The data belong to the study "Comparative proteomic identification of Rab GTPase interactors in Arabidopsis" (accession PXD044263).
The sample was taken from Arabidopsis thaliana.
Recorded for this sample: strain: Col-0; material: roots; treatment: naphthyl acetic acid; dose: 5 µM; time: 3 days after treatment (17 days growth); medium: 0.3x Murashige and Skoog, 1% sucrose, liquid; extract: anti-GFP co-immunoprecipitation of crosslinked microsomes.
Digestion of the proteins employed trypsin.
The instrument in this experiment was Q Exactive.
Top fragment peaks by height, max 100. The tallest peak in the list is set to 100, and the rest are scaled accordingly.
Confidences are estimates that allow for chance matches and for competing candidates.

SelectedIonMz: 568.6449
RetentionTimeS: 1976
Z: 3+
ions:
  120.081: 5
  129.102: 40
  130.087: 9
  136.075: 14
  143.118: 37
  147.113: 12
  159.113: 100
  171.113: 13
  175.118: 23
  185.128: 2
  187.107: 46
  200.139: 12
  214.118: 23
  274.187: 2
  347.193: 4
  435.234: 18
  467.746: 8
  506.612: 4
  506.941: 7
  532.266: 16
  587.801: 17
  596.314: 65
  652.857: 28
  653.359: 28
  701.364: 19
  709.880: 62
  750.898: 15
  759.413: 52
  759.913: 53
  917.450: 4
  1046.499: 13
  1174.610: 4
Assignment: SVVNIKENTQRPYR
How sure: secure, 99%
Precursor mass error: +0.8 ppm; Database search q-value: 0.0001; Precursor neutral mass: 1702.913 Da
Annotation:
m/z 136.075: Imm-Y
m/z 159.113: a2
m/z 175.118: y1
m/z 187.107: b2
m/z 214.118: int VN
m/z 435.234: y3
m/z 467.746: y7++
m/z 506.612: y12+++
m/z 532.266: y8++
m/z 587.801: y9-NH3++
m/z 596.314: y9++
m/z 652.857: y10++
m/z 653.359: y10++ 13C
m/z 701.364: y11-NH3++
m/z 709.880: y11++
m/z 750.898: y12-NH3++
m/z 759.413: y12++
m/z 759.913: y12++ 13C
m/z 917.450: y7-NH3
m/z 1046.499: y8-NH3